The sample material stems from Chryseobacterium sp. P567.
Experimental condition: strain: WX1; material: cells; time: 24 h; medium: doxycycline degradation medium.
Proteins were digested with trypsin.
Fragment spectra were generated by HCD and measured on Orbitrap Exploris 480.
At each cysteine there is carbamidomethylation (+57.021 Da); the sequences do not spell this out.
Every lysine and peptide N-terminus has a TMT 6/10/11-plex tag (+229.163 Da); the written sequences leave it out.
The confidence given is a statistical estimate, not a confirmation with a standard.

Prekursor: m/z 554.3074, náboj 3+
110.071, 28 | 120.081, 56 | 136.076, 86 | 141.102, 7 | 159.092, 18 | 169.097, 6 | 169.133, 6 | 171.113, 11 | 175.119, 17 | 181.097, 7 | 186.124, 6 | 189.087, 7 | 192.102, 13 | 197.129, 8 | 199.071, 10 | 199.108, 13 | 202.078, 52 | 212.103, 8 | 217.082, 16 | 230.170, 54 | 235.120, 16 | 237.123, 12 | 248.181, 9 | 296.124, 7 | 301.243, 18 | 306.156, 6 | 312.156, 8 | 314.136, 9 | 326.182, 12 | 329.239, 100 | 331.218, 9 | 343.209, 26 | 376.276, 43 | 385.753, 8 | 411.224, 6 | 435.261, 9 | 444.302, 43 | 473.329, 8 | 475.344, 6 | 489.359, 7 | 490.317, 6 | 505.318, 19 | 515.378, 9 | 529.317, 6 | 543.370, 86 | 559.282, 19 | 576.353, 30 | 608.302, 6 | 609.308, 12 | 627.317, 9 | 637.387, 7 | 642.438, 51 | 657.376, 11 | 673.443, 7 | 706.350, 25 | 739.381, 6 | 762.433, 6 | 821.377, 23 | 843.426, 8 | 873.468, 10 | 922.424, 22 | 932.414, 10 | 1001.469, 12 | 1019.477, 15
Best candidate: TIVVPTDFSEPAR
Match confidence: 0.99
Chemical formula: C72[13C]4H122N17[15N]O23
Theoretical neutral mass: 1659.9035 Da
Mass error: -1.9 ppm
Cleavages seen: 10 of 12
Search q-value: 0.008
Protein match: Universal stress protein (EU348_21840, A0A411DTN8)
Protein positions: 3-15
Order not shown by the fragments: S9-E10, P11-A12
Ions assigned: immonium F at 120.081, y1 at 175.119, cleaved tag at 230.170, internal-PTD-18 at 296.124, internal-PTD at 314.136, y3-17 at 326.182, b1 at 331.218, y3 at 343.209, b2 at 444.302, a3 at 515.378, b3 at 543.370, y5 at 559.282, y11^2+ at 609.308, b4 at 642.438, y6 at 706.350, y7 at 821.377, y8 at 922.424, y9-18 at 1001.469, y9 at 1019.477